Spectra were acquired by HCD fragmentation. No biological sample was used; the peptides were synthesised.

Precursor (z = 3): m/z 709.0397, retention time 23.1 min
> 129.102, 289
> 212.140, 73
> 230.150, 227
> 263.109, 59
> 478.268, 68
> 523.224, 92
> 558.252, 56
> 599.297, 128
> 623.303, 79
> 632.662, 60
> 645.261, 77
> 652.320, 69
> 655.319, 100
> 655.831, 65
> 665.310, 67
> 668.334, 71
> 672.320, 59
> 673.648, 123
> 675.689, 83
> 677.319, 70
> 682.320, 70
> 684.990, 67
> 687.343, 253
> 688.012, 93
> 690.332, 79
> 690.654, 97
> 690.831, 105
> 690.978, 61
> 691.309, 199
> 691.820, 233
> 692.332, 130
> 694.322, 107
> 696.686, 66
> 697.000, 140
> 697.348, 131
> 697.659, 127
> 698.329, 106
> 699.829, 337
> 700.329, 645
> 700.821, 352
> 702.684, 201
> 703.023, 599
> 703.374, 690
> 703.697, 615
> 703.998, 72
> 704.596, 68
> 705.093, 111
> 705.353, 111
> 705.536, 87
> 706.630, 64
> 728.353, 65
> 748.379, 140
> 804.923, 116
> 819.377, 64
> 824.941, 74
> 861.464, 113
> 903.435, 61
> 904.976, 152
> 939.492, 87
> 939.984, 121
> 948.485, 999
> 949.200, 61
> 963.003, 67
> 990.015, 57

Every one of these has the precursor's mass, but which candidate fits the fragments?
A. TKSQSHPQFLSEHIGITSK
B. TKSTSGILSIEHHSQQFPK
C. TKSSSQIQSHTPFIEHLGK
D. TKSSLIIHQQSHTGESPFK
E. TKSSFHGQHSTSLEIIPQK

Option D. b and y ions with a match: 4 for A, 4 for B, 5 for C, 10 for D and 6 for E.

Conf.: 99%
Ion assignments:
* 478.268 = y4
* 623.303 = y11++
* 691.820 = y12++
* 748.379 = y13++
* 804.923 = y14++
* 861.464 = y15++
* 904.976 = y16++
* 948.485 = y17++
* 632.662 = y17+++
* 230.150 = b2
* 990.015 = b18++
* 129.102 = y1-H2O
* 939.492 = y17-H2O++
* 939.984 = y17-NH3++
* 212.140 = b2-H2O
* 703.023 = p-H2O+++
* 703.374 = p-NH3+++